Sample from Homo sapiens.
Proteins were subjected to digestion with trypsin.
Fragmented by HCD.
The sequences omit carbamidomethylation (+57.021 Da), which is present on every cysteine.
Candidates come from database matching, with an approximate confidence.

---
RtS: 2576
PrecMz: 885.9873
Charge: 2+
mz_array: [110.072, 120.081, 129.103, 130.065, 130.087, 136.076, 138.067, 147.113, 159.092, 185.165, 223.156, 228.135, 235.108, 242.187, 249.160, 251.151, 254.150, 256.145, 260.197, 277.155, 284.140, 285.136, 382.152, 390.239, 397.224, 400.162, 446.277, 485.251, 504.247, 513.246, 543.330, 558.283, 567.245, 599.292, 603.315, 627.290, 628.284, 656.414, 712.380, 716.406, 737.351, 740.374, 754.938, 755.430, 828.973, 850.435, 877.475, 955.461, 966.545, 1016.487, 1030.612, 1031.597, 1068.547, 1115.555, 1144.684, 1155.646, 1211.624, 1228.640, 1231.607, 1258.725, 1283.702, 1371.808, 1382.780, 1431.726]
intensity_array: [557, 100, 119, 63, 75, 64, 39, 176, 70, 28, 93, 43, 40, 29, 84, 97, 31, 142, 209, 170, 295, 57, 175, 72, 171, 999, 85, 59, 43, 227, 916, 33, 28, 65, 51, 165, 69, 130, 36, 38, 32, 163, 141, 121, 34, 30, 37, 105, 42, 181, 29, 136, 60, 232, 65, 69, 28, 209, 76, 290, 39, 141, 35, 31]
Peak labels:
147.113: y1
260.197: y2
446.277: y3
543.330: y4
656.414: y5
1031.597: y8
1144.684: y9
1258.725: y10
1371.808: y11
754.938: y12++
400.162: b3
513.246: b4
627.290: b5
740.374: b6
1016.487: b8
1115.555: b9
558.283: b9++
1228.640: b10
129.103: y1-H2O
130.087: y1-NH3
242.187: y2-H2O
382.152: b3-H2O
235.108: a2
485.251: a4
599.292: a5
712.380: a6
877.475: prec-NH3++
223.156: int HI-CO
228.135: int IN
251.151: int HI
256.145: int PW-CO
284.140: int PW
285.136: int FH
397.224: int LPW
504.247: int NLFQ[Deamidated]
110.072: Imm-H
120.081: Imm-F
159.092: Imm-W
Proposed sequence: DFHINLFQ[Deamidated]VLPWLK
Confidence in the match: 0.99
Modifications: deamidation on Q8
Calculated monoisotopic mass: 1769.9505 Da
Precursor error: +5.4 ppm
Matched intensity: 82%
Neutral mass: 1769.960 Da
Order not fixed by the main ion series: D1-F2, F7-Q8